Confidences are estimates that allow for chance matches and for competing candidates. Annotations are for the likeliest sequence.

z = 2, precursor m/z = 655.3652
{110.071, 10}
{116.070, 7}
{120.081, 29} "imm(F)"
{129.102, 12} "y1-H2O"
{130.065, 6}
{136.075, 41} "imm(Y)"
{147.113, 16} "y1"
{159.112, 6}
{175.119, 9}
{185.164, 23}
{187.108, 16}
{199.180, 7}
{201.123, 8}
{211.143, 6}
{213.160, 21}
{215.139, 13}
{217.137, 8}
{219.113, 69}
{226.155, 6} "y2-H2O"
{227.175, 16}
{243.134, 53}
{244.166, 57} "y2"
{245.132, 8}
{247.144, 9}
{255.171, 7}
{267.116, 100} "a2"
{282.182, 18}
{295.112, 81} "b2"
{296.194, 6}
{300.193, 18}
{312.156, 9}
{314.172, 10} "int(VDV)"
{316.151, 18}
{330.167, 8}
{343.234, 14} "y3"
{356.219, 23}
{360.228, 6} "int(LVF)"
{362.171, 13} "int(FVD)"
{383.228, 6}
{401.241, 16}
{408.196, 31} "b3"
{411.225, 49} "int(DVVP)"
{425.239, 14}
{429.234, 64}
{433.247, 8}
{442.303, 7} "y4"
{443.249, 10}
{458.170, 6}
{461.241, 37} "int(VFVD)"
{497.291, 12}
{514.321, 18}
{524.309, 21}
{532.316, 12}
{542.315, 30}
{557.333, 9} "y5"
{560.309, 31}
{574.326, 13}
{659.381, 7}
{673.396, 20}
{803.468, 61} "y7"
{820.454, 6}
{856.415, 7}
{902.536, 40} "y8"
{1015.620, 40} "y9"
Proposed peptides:
  YMLVFVDVVPK (99%)
Elemental formula: C64H100N12O15S
Calculated mass: 1308.7152 Da
Mass error: +0.5 ppm
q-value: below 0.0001
Measured neutral mass: 1308.716 Da

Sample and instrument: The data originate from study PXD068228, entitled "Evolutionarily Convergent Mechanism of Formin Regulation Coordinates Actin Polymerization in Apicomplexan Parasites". Origin (species): Toxoplasma gondii ME49. Recorded for this sample: strain: ME49; extract: in-gel tryptic digest. The protease used was trypsin. Spectrometer: Orbitrap Eclipse.